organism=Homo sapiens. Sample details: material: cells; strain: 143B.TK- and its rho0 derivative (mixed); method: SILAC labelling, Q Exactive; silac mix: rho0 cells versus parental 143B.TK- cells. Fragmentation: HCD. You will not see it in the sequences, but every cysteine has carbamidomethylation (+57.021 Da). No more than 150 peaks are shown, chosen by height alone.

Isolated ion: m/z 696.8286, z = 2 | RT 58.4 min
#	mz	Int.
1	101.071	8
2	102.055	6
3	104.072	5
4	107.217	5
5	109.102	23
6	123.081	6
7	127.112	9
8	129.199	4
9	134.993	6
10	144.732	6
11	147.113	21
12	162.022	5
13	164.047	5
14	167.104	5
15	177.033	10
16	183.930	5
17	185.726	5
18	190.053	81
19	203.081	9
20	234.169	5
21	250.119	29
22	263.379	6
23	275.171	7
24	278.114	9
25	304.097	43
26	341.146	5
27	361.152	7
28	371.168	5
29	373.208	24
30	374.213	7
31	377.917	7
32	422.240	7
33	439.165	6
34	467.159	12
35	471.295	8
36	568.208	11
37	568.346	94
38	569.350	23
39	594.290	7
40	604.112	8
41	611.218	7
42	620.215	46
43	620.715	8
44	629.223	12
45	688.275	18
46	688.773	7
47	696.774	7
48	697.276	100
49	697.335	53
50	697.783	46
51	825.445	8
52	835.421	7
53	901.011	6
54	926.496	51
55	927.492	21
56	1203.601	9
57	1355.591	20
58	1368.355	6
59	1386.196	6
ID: [Acetyl]-M[Oxidation]NYTQEPPVQK (confidence 0.99)
Calculated monoisotopic mass: 1391.6391 Da
Precursor error: +2.5 ppm
Intensity explained: 46%
Backbone bonds with an ion: 8 of 10
Protein match: Oxysterol-binding protein-related protein 3 (OSBPL3, Q9H4L5)
Residues: 45-55
Organism: Homo sapiens
Measured neutral mass: 1391.643 Da
Interpreted peaks:
m/z 147.113: y(1)
m/z 275.171: y(2)
m/z 471.295: y(4)
m/z 568.346: y(5)
m/z 825.445: y(7)
m/z 926.496: y(8)
m/z 1203.601: y(10)
m/z 190.053: b(1)
m/z 304.097: b(2)
m/z 467.159: b(3)
m/z 568.208: b(4)
m/z 439.165: a(3)
m/z 250.119: int(NY-CO)
m/z 278.114: int(NY)
m/z 422.240: int(PPVQ)
m/z 101.071: Imm-Q
m/z 102.055: Imm-E
m/z 569.350: y(5)+i
m/z 927.492: y(8)+i